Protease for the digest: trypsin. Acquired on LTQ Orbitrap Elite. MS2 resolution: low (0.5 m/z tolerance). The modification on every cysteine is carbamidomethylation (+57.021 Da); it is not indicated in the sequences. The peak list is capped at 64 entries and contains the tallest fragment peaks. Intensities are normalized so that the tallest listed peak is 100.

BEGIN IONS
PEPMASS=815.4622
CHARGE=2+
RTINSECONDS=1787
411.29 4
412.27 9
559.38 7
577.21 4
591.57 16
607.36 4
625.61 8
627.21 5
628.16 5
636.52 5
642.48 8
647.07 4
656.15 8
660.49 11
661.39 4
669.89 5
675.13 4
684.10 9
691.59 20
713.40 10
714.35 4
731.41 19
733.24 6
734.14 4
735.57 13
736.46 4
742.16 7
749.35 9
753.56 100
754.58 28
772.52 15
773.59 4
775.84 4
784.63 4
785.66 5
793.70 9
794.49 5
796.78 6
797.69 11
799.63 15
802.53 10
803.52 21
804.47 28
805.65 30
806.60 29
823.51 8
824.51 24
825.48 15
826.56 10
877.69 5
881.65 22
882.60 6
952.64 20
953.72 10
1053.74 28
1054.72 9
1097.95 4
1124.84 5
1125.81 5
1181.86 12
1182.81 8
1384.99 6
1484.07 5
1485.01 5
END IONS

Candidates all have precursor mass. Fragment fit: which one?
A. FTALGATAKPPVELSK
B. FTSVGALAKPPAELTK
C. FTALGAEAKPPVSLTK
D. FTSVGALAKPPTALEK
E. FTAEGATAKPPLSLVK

Result: E, FTAEGATAKPPLSLVK. b and y ions matched to peaks: 6 for A, 3 for B, 6 for C, 3 for D and 17 for E.

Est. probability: 99%
Annotated peaks: b6 577.21 | y12²⁺ 591.57 | y13²⁺ 656.15 | b7-H2O 660.49 | y14²⁺ 691.59 | b8-H2O 731.41 | y7-H2O 735.57 | y15²⁺ 742.16 | b8 749.35 | y7 753.56 | y7 13C 754.58 | y8 881.65 | y8 13C 882.60 | y9 952.64 | y9 13C 953.72 | y10 1053.74 | y10 13C 1054.72 | y11 1124.84 | y12 1181.86 | y12 13C 1182.81